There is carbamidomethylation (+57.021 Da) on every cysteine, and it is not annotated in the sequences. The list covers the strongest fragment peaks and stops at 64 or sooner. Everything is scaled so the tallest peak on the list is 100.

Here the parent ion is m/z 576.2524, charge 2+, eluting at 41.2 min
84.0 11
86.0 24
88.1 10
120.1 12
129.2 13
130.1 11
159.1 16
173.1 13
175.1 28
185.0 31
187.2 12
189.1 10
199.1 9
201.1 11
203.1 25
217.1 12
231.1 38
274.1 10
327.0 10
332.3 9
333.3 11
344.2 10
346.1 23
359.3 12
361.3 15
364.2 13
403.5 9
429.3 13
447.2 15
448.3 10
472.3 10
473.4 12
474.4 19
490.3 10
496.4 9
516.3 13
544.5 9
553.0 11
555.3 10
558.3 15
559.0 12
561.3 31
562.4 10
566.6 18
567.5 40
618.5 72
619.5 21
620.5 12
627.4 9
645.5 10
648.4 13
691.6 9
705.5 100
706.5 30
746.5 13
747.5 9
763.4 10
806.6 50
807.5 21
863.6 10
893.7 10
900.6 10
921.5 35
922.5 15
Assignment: DDDTSGSLWR, 99%
Formula: C47H70N14O20
Monoisotopic mass: 1150.4891 Da
Backbone bonds with an ion: 8 of 9
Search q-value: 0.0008
From protein: Sjogren's syndrome/scleroderma autoantigen 1 (Autoantigen p27) protein (TGME49_212260, S8GEK6)
Protein positions: 174-183
Measured neutral mass: 1150.490 Da
Assignments:
86.0 → imm L/I
88.1 → a1
159.1 → imm W
175.1 → y1
203.1 → a2
231.1 → b2
346.1 → b3
361.3 → y2
447.2 → b4
474.4 → y3
516.3 → b5-H2O
561.3 → y4
562.4 → y4 iso1
567.5 → precursor-H2O++
618.5 → y5
619.5 → y5 iso1
705.5 → y6
706.5 → y6 iso1
763.4 → a8
806.6 → y7
807.5 → y7 iso1
921.5 → y8
922.5 → y8 iso1

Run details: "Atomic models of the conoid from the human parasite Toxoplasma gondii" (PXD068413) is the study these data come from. organism=Toxoplasma gondii. The peptides come from proteins digested with trypsin. Spectrometer: Orbitrap Eclipse. Fragment masses are of low resolution, good to about 0.5 m/z.